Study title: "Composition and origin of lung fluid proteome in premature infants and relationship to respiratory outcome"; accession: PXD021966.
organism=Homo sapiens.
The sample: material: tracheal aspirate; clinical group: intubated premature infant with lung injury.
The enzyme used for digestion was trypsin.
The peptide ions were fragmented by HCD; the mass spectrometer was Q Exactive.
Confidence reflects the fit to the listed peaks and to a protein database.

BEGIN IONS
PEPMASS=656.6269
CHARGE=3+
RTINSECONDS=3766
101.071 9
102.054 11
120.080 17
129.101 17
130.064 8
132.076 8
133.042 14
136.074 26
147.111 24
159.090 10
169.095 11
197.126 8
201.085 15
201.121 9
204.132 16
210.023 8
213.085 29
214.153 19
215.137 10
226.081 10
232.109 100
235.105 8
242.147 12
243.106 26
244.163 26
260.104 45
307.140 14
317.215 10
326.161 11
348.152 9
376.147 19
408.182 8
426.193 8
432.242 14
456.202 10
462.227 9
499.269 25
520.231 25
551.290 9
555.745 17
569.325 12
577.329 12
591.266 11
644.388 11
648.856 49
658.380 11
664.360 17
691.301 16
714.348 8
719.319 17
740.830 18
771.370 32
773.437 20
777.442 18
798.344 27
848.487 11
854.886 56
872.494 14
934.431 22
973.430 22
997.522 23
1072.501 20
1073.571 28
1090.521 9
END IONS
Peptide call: C[Carbamidomethyl]VLDVC[Carbamidomethyl]MGGGDRDILC[Carbamidomethyl]K (fairly high, 90%)
PTMs: carbamidomethylation on C1, carbamidomethylation on C6 and carbamidomethylation on C16
Elemental formula: C78H134N24O27S4
Calculated mass: 1966.8733 Da
Cleavages seen: 7 of 16
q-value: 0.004
Peptide ends: one end was not made by the enzyme
Peak assignments: y1-H2O = 129.101; a1 = 133.042; y1 = 147.111; a2 = 232.109; b2 = 260.104; y2 = 307.140; y12 2+ = 691.301; y13 2+ = 740.830; y14 2+ = 798.344; y15 2+ = 854.886; y10-H2O = 1072.501; y10 = 1090.521